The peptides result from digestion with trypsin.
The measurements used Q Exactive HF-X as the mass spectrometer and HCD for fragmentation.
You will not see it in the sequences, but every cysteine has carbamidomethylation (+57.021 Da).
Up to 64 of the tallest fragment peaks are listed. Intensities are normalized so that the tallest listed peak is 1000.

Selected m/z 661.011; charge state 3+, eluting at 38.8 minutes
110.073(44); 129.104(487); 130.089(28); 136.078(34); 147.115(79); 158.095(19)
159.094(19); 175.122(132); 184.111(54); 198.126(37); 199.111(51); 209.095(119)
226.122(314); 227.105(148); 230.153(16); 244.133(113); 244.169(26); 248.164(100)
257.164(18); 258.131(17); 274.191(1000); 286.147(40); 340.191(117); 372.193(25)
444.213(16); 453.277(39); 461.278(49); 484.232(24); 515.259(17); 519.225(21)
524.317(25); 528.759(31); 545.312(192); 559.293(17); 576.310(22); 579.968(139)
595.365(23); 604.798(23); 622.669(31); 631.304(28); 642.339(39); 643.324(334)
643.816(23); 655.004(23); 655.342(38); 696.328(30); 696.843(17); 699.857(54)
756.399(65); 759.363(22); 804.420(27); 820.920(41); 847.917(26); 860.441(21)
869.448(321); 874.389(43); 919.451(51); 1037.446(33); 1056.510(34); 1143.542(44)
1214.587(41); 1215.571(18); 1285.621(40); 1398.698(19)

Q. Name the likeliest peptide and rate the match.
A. DKPEILAASHDEVDNVTK
Estimated confidence: firm, 99%

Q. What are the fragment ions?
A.
immonium H 110.073
y1-H2O 129.104
y1-NH3 130.089
y1 147.115
b2-H2O 226.122
b2-NH3 227.105
y2-H2O 230.153
b2 244.133
y2 248.164
b6-NH3²⁺ 340.191
int PEIL 453.277
y4 461.278
int PEILA 524.317
y9²⁺ 528.759
y5 576.310
y16³⁺ 579.968
y17³⁺ 622.669
precursor-H2O³⁺ 655.004
precursor-H2O³⁺ isotope 655.342
y13²⁺ 699.857
y14²⁺ 756.399
y7 804.420
y15²⁺ 820.920
y16-H2O²⁺ 860.441
y16²⁺ 869.448
y8 919.451
y9 1056.510
y10 1143.542
y11 1214.587
y12 1285.621
y13 1398.698